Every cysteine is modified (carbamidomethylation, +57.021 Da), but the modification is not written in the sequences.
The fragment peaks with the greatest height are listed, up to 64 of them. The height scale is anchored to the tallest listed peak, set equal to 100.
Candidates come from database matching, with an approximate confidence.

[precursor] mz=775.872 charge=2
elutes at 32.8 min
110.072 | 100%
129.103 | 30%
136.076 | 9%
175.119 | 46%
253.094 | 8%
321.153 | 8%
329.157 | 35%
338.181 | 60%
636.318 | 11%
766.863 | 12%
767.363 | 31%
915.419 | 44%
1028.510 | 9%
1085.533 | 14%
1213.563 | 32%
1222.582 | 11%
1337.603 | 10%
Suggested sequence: GRDHGLPSYTEYR, firm, 99%
Mods: none; Chemical formula: C67H99N21O22; Calculated monoisotopic mass: 1549.7274 Da; Explained intensity: 94%; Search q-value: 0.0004; Protein: Peroxidasin (DPMN_039541, A0A9D4CW58); Species: Dreissena polymorpha; Order not fixed by the main ion series: G1-R2, P7-E11
Annotated peaks: 175.119 y1, 338.181 y2, 915.419 y7, 1028.510 y8, 1085.533 y9, 1222.582 y10, 1337.603 y11, 329.157 b3, 636.318 b6, 1213.563 b11, 321.153 y2-NH3, 766.863 precursor-H2O^2, 767.363 precursor-NH3^2, 253.094 DH internal, 110.072 imm. H, 136.076 imm. Y

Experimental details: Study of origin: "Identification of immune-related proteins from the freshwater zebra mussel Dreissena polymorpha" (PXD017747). The specimen is from Dreissena polymorpha. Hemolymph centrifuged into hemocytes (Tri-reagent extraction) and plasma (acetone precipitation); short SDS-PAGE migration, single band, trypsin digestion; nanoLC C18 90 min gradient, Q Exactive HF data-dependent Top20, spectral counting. The protease here was trypsin. Measurements were performed with Q Exactive HF as the instrument.